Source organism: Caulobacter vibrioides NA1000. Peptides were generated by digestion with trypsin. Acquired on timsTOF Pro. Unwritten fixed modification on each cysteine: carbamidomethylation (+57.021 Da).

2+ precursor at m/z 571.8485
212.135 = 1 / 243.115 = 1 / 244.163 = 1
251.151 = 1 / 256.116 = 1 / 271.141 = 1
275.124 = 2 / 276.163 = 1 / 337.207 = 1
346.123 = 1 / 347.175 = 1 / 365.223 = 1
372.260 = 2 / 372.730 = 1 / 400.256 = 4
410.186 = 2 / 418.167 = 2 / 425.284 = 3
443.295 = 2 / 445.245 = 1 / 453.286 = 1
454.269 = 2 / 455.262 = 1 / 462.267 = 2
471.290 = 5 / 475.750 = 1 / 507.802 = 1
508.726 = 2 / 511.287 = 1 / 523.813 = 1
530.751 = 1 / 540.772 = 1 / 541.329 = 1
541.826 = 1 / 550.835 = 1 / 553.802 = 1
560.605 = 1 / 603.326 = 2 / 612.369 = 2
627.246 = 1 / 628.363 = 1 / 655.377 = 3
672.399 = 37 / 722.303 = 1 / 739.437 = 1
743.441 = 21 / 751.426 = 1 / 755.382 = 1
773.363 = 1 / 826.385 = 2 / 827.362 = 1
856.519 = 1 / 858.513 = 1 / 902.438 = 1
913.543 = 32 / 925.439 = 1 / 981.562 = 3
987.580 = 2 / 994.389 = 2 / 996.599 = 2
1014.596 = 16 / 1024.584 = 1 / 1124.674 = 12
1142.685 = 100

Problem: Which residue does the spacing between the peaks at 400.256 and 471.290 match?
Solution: Measured gap 71.034 versus residue mass 71.037: a match to alanine (A).

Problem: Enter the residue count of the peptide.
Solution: 11 amino acid residues.

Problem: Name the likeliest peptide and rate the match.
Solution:
- KTGLAPLSVTR (prob. 99%)

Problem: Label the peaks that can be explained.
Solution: precursor 1142.685, y6 672.399, y9 913.543, y7 743.441, y10 1014.596, b5 471.290, b4 400.256, y6-NH3 655.377, a4 372.260, a5 443.295, y10-H2O 996.599, y4 462.267, b5-NH3 454.269, y8 856.519, b2-H2O 212.135, b5-H2O 453.286, y2 276.163, y10 2+ 507.802, b8-NH3 751.426, y4-NH3 445.245

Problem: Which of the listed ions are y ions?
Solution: y2, y4, y6, y7, y8, y9 and y10.

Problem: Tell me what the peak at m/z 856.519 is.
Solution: m/z 856.519, ion y8, the last 8 residues (LAPLSVTR), charge 1+.

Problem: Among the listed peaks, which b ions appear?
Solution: b4 and b5.